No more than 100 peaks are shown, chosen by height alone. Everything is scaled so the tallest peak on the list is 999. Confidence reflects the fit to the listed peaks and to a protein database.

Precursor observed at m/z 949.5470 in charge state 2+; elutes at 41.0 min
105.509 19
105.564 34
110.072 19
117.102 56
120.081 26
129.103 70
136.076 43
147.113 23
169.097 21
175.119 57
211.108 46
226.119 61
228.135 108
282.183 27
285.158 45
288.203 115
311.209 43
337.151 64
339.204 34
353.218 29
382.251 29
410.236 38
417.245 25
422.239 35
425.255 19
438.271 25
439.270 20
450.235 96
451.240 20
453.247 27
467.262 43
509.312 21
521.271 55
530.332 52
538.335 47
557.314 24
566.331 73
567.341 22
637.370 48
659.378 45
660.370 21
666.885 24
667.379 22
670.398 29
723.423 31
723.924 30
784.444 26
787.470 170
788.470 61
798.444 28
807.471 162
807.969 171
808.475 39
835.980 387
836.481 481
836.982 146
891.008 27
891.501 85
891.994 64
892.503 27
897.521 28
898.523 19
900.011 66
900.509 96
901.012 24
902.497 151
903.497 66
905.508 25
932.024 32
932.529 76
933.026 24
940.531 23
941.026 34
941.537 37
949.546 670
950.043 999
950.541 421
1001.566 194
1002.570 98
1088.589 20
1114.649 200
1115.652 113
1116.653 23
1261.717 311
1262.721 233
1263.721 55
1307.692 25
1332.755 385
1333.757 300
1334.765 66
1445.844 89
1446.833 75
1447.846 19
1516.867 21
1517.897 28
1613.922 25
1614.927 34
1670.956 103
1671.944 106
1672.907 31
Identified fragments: imm(F) = 120.081 | int. PA = 169.097 | y1 = 175.119 | b2-NH3 = 211.108 | int. GPA = 226.119 | b2 = 228.135 | int. PAL = 282.183 | b3 = 285.158 | y2 = 288.203 | int. GPAL = 339.204 | int. PALA = 353.218 | y3 = 417.245 | a5 = 425.255 | b5 = 453.247 | y4 = 530.332 | a6 = 538.335 | b6 = 566.331 | b7 = 637.370 | y5 = 659.378 | y11++ = 666.885 | y12++ = 723.423 | y12++ isotope = 723.924 | b8 = 784.444 | y6 = 787.470 | y6 isotope = 788.470 | y14++ = 807.471 | y14++ isotope = 807.969 | y14++ 2nd isotope = 808.475 | y15++ = 835.980 | y15++ isotope = 836.481 | y15++ 2nd isotope = 836.982 | y16-H2O++ = 891.008 | y16-NH3++ = 891.501 | b9 = 897.521 | b9 isotope = 898.523 | y16++ = 900.011 | y16++ isotope = 900.509 | y16++ 2nd isotope = 901.012 | y7 = 902.497 | y7 isotope = 903.497 | p-H2O++ = 940.531 | p-NH3++ = 941.026 | p++ = 949.546 | p++ isotope = 950.043 | p++ 2nd isotope = 950.541 | y8 = 1001.566 | y8 isotope = 1002.570 | y9 = 1114.649 | y9 isotope = 1115.652 | y9 2nd isotope = 1116.653 | y10 = 1261.717 | y10 isotope = 1262.721 | y10 2nd isotope = 1263.721 | y11 = 1332.755 | y11 isotope = 1333.757 | y11 2nd isotope = 1334.765 | y12 = 1445.844 | y13 = 1516.867 | y14 = 1613.922 | y14 isotope = 1614.927 | y15 = 1670.956
Leading candidate: VQGPALAFLVDKELEIR [very strong, 99%]
Modified residues: none; Precursor mass error: +6.4 ppm; Explained intensity: 84%; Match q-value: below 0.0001; Species: Methanococcus maripaludis; Order not shown by the fragments: none

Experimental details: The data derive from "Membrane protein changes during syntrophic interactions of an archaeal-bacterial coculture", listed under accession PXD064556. Species listed for the study: Nitratidesulfovibrio vulgaris str. Hildenborough and Methanococcus maripaludis S2. Experimental condition: treatment: monoculture; material: whole cells; medium: CCMA medium, anaerobic, 37 °C; time: stationary phase. Proteolysis was carried out with trypsin. For these measurements the instrument was Orbitrap Exploris 480 and fragmentation was done by HCD.